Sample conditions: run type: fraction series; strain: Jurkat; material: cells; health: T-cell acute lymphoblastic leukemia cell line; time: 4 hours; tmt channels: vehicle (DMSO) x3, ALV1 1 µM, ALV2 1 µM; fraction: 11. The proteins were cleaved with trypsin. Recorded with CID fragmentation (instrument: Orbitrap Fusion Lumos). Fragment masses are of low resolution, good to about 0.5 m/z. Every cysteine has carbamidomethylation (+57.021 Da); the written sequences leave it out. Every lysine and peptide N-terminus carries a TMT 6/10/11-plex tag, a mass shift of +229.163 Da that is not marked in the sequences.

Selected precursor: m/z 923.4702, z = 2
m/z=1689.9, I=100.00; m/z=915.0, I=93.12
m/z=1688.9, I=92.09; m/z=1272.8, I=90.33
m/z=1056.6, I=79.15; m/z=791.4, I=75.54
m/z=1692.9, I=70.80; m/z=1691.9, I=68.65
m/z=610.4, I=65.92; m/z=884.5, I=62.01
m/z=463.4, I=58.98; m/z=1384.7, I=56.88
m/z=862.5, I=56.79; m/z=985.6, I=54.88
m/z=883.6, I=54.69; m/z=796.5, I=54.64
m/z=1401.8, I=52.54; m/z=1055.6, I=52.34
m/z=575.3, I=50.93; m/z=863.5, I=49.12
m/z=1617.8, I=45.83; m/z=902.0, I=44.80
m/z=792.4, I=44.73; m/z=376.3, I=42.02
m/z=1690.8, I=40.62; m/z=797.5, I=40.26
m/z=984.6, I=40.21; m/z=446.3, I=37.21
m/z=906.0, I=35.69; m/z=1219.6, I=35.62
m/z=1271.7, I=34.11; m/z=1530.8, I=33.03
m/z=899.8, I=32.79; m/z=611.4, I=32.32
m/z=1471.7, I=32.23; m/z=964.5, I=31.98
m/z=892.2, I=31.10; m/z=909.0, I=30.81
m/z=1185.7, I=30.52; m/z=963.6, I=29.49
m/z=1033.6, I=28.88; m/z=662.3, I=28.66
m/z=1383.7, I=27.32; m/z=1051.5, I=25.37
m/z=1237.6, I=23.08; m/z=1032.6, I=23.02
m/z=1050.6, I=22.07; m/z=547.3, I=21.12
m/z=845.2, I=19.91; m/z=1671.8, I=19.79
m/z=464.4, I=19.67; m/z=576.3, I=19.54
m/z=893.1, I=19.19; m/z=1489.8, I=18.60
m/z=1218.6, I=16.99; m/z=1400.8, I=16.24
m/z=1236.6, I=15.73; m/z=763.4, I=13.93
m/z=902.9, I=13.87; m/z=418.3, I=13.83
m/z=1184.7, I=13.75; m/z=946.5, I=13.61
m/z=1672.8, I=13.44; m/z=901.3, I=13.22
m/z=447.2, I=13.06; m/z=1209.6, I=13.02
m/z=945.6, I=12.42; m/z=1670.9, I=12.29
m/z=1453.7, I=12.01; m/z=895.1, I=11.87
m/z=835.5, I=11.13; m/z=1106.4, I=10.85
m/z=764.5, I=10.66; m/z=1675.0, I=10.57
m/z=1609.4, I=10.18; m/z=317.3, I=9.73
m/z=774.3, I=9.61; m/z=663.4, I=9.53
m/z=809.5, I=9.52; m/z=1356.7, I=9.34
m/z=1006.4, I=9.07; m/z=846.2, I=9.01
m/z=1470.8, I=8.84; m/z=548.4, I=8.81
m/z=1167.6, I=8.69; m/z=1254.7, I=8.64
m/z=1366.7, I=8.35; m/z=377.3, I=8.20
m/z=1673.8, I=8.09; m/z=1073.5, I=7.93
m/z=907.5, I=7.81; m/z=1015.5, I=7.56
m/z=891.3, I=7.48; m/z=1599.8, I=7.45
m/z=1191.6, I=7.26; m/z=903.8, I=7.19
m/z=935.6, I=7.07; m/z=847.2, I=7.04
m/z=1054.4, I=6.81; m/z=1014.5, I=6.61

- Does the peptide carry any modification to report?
  No modifications to list.

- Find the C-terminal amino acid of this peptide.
  Lysine, K.

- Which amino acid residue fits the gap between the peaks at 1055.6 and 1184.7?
  Gap of 129.1 observed, consistent with residue mass 129.0 for glutamate (E).

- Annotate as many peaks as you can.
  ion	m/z
y1 +K	376.3
y2 +S	463.4
y3 +F	610.4
y4 +W	796.5
y5 +S	883.6
y6 +T	984.6
y7 +A	1055.6
y8 +E	1184.7
y9 +S	1271.7
y10 +E	1400.8
b1 +S	317.3
b2 +E	446.3
b3 +E	575.3
b4 +S	662.3
b5 +E	791.4
b6 +A	862.5
b7 +T	963.6
b8 +S	1050.6
b9 +W	1236.6
b10 +F	1383.7
b11 +S	1470.8
y8-17	1167.6
y9-17	1254.7
b7-18	945.6
b8-18	1032.6
b9-18	1218.6
a2	418.3
a3	547.3
a5	763.4
a7	935.6
y1 13C	377.3
b2 13C	447.2
y2 13C	464.4
b3 13C	576.3
y3 13C	611.4
b4 13C	663.4
b5 13C	792.4

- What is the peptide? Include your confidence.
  {"SEESEATSWFSK": "99%"}